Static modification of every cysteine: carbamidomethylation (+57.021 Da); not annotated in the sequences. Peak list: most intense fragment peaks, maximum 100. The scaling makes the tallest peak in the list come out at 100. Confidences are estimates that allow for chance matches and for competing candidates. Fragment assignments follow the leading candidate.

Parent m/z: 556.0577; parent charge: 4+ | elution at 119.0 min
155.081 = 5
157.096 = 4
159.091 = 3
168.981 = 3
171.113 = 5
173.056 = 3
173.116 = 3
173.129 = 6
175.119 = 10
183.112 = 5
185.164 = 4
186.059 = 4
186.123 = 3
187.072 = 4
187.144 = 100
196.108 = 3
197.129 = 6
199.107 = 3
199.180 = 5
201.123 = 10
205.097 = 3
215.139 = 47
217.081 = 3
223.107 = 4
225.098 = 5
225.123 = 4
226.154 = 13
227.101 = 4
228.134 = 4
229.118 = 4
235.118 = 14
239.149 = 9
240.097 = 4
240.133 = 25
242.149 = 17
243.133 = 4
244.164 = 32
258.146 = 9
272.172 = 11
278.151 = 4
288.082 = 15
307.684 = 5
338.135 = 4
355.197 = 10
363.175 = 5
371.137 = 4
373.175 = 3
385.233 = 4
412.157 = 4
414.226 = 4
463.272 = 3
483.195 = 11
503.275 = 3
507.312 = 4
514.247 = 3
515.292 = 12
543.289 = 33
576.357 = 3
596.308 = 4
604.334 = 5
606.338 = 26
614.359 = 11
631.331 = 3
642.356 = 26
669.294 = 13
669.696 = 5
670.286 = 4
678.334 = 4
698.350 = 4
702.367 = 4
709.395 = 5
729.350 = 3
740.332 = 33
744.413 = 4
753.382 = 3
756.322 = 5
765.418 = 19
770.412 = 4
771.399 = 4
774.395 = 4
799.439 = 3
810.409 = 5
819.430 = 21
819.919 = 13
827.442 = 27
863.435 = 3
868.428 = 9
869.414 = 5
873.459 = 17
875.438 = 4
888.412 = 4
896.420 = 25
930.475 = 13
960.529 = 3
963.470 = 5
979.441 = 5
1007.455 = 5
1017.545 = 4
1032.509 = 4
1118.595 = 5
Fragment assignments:
- 187.144: a2
- 197.129: b2-18
- 215.139: b2
- 226.154: y2-18
- 240.133: internal VTG-18
- 244.164: y2
- 258.146: internal VTG
- 355.197: y3-17
- 363.175: internal PHQ
- 606.338: y5
- 669.696: y18(3+)
- 702.367: y13(2+)
- 799.439: b15-18(2+)
- 810.409: y15-18(2+)
- 819.430: y15(2+)
- 960.529: y8
- 1017.545: y9
- 1118.595: y10
Call: TLLQKPHADVTGPEKPHQPK
Reliability: 0.90
Monoisotopic mass: 2220.2015 Da; Mass error: +0.1 ppm; Share of listed intensity explained: 35%; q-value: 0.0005; Observed mass: 2220.202 Da; Residues the ladder does not order: T1-L2, L3-K5, P6-H7, A8-V10, P13-K15, P16-Q18, P19-K20

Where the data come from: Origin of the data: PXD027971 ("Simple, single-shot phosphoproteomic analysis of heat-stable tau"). The study's record names Macaca mulatta and Rattus norvegicus. The sample: material: dorsolateral prefrontal cortex; time: 25.3 years of age; age group: aged; extract: heat-stable fraction, total lysate (unenriched). Digestion protease: trypsin. The measurements were made on Q Exactive.